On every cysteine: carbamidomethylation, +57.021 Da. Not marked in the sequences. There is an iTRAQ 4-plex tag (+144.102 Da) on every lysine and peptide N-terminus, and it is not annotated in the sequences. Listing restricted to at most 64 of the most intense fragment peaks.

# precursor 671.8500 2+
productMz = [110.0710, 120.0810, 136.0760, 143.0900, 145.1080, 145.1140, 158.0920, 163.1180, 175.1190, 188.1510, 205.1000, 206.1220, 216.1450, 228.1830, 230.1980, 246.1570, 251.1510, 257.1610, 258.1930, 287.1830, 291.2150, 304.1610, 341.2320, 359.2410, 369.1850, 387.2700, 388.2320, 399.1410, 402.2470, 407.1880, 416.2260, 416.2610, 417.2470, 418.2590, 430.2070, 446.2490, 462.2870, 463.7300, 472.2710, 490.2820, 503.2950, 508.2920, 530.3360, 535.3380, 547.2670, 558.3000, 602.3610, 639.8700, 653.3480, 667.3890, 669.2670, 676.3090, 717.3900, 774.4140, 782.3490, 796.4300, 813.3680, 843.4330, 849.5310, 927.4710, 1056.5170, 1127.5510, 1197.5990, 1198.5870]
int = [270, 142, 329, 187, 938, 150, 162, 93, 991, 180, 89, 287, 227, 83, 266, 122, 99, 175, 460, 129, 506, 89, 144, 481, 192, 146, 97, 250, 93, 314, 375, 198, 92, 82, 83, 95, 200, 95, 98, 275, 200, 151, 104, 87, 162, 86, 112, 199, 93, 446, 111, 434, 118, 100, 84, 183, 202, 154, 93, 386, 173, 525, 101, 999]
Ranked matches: {"AAEMEHLLER": 0.99}
Mods: only the fixed ones
Chemical formula: C54[13C]3H95N16[15N]O18S
Calculated monoisotopic mass: 1341.6833 Da
Mass error: +1.6 ppm
Matched intensity: 44%
Bond coverage: 9 of 9
Protein: E3 ubiquitin-protein ligase synoviolin (Syvn1, Q9DBY1)
Peak annotations: 175.12: y(1), 304.16: y(2), 417.25: y(3), 667.39: y(5), 796.43: y(6), 927.47: y(7), 1056.52: y(8), 1127.55: y(9), 216.15: b(1), 287.18: b(2), 416.23: b(3), 547.27: b(4), 676.31: b(5), 813.37: b(6), 407.19: b(6)²⁺, 463.73: b(7)²⁺, 158.09: y(1)-NH3, 188.15: a(1), 388.23: a(3), 110.07: imm H, 145.11: whole tag

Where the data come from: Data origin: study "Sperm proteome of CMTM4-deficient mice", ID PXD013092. Species of origin: Mus musculus. The sample: material: sperm; itraq mix: Cmtm4 knockout and wild type. Digestion protease: trypsin. Which instrument? Q Exactive.